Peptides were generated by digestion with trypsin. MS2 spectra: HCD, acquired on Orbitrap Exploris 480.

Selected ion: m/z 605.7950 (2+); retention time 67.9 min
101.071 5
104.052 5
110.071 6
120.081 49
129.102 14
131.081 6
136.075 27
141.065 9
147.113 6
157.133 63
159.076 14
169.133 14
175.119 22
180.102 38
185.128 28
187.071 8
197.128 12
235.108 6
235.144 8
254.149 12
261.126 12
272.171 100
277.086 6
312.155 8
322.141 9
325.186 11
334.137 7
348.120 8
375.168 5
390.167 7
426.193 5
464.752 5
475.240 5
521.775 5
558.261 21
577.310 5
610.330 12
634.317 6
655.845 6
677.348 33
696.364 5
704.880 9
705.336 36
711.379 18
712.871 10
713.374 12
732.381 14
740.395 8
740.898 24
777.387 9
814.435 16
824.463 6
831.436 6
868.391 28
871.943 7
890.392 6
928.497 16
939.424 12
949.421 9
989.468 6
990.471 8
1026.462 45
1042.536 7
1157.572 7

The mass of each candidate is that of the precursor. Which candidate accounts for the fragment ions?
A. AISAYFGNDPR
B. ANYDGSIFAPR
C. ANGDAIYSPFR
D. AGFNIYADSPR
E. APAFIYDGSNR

A

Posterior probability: 99%
Explained peaks: 272.171 is y2, 157.133 is a2, 120.081 is imm F, 1026.462 is y9, 705.336 is y6, 185.128 is b2, 868.391 is y7, 136.075 is imm Y, 175.119 is y1, 558.261 is y5, 159.076 is int(SA), 939.424 is b9, 254.149 is b3-H2O, 325.186 is b4-H2O, 141.065 is int(SA-H2O), 322.141 is int(SAY), 235.108 is int(AY), 131.081 is int(SA-CO)
Likely also present: IM[Oxidation]EAPVDNPVKENWR (3+), giving 261.126 is b2, 390.167 is b3, 475.240 is y3, 732.381 is y5, 928.497 is y7, 1042.536 is y8, 1157.572 is y9